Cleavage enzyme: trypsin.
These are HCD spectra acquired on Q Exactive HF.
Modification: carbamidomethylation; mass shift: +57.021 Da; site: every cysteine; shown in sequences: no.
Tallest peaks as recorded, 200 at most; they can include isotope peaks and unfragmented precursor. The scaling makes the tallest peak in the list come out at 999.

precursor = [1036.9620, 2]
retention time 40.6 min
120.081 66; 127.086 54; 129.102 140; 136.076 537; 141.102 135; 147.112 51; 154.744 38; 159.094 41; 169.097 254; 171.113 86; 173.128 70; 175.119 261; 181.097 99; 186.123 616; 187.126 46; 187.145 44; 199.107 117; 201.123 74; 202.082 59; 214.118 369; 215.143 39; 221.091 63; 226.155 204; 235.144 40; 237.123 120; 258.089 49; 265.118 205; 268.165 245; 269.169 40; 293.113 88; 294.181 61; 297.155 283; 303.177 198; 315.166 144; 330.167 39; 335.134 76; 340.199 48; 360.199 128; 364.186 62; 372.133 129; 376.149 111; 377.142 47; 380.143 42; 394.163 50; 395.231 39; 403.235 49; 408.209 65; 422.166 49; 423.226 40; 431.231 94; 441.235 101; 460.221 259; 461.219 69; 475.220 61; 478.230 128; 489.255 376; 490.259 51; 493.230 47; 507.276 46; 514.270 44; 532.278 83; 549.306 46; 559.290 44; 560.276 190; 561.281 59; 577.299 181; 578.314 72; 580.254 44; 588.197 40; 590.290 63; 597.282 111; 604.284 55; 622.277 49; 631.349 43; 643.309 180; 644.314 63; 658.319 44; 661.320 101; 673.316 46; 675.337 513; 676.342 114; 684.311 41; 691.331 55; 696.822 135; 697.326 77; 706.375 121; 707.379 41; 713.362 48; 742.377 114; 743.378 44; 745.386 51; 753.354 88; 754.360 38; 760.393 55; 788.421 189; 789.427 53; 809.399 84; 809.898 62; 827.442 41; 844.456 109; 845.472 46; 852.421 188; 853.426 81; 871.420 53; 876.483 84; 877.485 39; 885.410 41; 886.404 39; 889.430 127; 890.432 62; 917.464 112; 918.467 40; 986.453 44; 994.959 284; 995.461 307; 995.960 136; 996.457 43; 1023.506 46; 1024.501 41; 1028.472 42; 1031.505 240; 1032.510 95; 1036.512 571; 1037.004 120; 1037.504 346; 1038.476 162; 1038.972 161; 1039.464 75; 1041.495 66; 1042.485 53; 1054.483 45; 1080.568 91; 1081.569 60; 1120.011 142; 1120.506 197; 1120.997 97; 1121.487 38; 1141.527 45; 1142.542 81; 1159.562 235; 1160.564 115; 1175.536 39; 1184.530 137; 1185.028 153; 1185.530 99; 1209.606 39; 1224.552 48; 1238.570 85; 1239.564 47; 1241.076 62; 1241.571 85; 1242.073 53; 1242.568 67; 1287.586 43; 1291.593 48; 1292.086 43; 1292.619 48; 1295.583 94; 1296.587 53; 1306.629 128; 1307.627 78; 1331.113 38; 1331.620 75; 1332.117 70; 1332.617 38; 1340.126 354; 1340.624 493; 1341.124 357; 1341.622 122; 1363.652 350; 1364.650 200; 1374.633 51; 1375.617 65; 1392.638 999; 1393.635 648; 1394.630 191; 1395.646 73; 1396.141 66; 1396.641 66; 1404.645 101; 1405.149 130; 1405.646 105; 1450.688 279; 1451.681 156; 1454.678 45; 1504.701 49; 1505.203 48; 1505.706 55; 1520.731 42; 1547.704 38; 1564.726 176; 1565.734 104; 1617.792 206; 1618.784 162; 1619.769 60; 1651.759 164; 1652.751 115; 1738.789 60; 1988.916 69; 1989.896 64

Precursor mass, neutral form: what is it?
Computed: 2071.909 Da. Method: (m/z − 1.00728) × 2.

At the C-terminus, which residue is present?
R (arginine).

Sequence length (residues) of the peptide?
It has 17 residues.

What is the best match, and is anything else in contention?
YGNSSNSGFQNEIWWQR
P(correct): 99%

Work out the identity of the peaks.
120.081 F immonium, 136.076 Y immonium, 159.094 W immonium, 175.119 y1+, 221.091 b2+, 303.177 y2+, 335.134 b3+, 422.166 b4+, 489.255 y3+, 490.259 y3+ isotope, 675.337 y4+, 676.342 y4+ isotope, 788.421 y5+, 789.427 y5+ isotope, 917.464 y6+, 918.467 y6+ isotope, 1031.505 y7+, 1032.510 y7+ isotope, 1142.542 y8-NH3+, 1159.562 y8+, 1160.564 y8+ isotope, 1306.629 y9+, 1307.627 y9+ isotope, 1363.652 y10+, 1364.650 y10+ isotope, 1450.688 y11+, 1451.681 y11+ isotope, 1547.704 y12-NH3+, 1564.726 y12+, 1565.734 y12+ isotope, 1651.759 y13+, 1652.751 y13+ isotope, 1738.789 y14+

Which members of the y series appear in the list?
y1, y2, y3, y4, y5, y6, y7, y8, y9, y10, y11, y12, y13 and y14.